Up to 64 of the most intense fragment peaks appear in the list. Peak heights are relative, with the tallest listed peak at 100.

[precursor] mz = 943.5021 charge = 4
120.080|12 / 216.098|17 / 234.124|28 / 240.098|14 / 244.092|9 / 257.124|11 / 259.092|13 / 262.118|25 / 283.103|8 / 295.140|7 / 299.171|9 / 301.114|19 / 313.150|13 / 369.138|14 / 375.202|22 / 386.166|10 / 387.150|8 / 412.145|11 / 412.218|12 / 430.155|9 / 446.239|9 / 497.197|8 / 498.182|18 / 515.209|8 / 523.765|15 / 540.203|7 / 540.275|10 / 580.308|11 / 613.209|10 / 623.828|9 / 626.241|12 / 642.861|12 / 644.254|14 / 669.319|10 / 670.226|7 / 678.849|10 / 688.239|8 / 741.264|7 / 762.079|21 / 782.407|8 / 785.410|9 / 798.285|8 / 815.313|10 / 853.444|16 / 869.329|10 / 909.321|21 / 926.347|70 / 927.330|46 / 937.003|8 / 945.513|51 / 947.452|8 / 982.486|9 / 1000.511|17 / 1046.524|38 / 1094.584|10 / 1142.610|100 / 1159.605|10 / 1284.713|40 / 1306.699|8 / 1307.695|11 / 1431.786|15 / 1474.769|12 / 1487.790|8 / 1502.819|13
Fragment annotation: 120.080 immonium F, 216.098 internal SQ, 234.124 a2, 244.092 internal EN, 262.118 b2, 295.140 internal PSQ-H2O, 313.150 internal PSQ, 375.202 b3, 412.218 internal PSQV, 446.239 b4, 523.765 b10^2, 540.275 internal PSQVQ, 580.308 b11^2, 623.828 b12^2, 642.861 y12^2, 669.319 internal PSQVQE, 678.849 b13-H2O^2, 762.079 y21^3, 937.003 y17^2, 947.452 b9, 1046.524 b10, 1142.610 y21^2, 1159.605 b11, 1284.713 y12, 1306.699 y24^2, 1431.786 y13, 1487.790 b14, 1502.819 y14
Rank 1: NFLAGSKDNVISQIPSQVQELAFPGSAKDIENLIK (confidence 90%)
Formula: C168H272N44O54; Calculated monoisotopic mass: 3769.9891 Da; Precursor mass error: -2.6 ppm; Backbone bonds with an ion: 12 of 34; Observed mass: 3769.979 Da; Residues whose order the peaks leave open: N1-F2, G5-N9, Q13-I14, P15-V18, Q19-L21, P24-K35

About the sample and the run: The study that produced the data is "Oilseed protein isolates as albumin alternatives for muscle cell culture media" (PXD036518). Sample details: organism: Glycine max; material: soybean protein isolate; extract: alkaline extraction, acid precipitation, soluble at pH 7.2, ultrafiltration 3 kDa. Enzyme used for proteolysis: trypsin. These are HCD spectra acquired on Orbitrap Exploris 480.